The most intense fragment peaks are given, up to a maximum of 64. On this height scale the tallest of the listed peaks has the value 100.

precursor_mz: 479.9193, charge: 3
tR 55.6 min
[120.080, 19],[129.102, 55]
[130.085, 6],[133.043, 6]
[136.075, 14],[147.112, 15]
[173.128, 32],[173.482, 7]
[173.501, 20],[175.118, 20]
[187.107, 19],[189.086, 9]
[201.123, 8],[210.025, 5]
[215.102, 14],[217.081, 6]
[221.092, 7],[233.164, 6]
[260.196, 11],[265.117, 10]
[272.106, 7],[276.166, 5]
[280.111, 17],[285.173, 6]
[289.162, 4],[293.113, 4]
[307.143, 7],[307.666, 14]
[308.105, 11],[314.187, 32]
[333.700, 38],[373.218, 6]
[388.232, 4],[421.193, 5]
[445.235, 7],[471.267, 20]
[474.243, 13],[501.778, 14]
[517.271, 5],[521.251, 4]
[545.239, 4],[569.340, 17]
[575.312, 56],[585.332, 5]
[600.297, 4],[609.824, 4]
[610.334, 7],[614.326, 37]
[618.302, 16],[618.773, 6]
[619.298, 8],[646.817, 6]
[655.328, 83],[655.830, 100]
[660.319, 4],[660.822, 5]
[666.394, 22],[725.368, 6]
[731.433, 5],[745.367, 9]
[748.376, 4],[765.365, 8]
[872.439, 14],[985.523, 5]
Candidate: KC[Carbamidomethyl]FIFDRPAQR
Probability correct: 0.99
PTMs: carbamidomethylation on C2; Elemental formula: C64H100N20O16S; Calculated monoisotopic mass: 1436.7347 Da; Precursor error: +1.0 ppm; Share of listed intensity explained: 44%; Backbone bonds with an ion: 7 of 10; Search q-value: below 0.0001; Protein: Guanylate-binding protein 2 (Gbp2, Q9Z0E6); Residues: 232-242; Taxon: Mus musculus; Measured neutral mass: 1436.736 Da
Assignments:
[120.080, 19] <imm. F>,[129.102, 55] <?>
[130.085, 6] <?>,[133.043, 6] <imm. C(cam)>
[136.075, 14] <?>,[147.112, 15] <?>
[173.128, 32] <?>,[173.482, 7] <?>
[173.501, 20] <?>,[175.118, 20] <y1>
[187.107, 19] <?>,[189.086, 9] <?>
[201.123, 8] <?>,[210.025, 5] <?>
[215.102, 14] <?>,[217.081, 6] <?>
[221.092, 7] <?>,[233.164, 6] <?>
[260.196, 11] <?>,[265.117, 10] <?>
[272.106, 7] <b2-NH3>,[276.166, 5] <?>
[280.111, 17] <?>,[285.173, 6] <?>
[289.162, 4] <?>,[293.113, 4] <?>
[307.143, 7] <?>,[307.666, 14] <?>
[308.105, 11] <?>,[314.187, 32] <y5²⁺>
[333.700, 38] <?>,[373.218, 6] <?>
[388.232, 4] <?>,[421.193, 5] <int C[Carbamidomethyl]FI>
[445.235, 7] <y7²⁺>,[471.267, 20] <y4>
[474.243, 13] <parent-NH3³⁺>,[501.778, 14] <y8²⁺>
[517.271, 5] <?>,[521.251, 4] <?>
[545.239, 4] <?>,[569.340, 17] <?>
[575.312, 56] <y9²⁺>,[585.332, 5] <?>
[600.297, 4] <?>,[609.824, 4] <?>
[610.334, 7] <?>,[614.326, 37] <?>
[618.302, 16] <?>,[618.773, 6] <?>
[619.298, 8] <?>,[646.817, 6] <y10-NH3²⁺>
[655.328, 83] <y10²⁺>,[655.830, 100] <y10²⁺ M+1>
[660.319, 4] <?>,[660.822, 5] <?>
[666.394, 22] <?>,[725.368, 6] <y6-NH3>
[731.433, 5] <?>,[745.367, 9] <?>
[748.376, 4] <?>,[765.365, 8] <?>
[872.439, 14] <y7-NH3>,[985.523, 5] <y8-NH3>
Apparently also in the isolation window: DVMPEVNR, 2+, precursor 480.23. Ions: b2 = 215.102, y2 = 289.162, y3 = 388.232, y4 = 517.271, y5 = 614.326, y6 = 745.367

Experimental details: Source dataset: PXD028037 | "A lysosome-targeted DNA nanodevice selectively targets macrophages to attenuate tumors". Sample organism: Mus musculus. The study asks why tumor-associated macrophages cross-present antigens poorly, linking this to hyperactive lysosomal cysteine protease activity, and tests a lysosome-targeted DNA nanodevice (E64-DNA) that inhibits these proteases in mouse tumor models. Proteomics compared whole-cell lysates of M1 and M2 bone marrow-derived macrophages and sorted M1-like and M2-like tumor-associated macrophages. Cells lysed in 4% sodium deoxycholate, reduced with DTT, alkylated with iodoacetamide, trypsin digested overnight, SDC removed by TFA precipitation, desalted on Oasis HLB µElution plate; LC-MS/MS on Orbitrap Fusion Lumos. For digestion, trypsin was used. Run on Orbitrap Fusion Lumos, fragmented with HCD.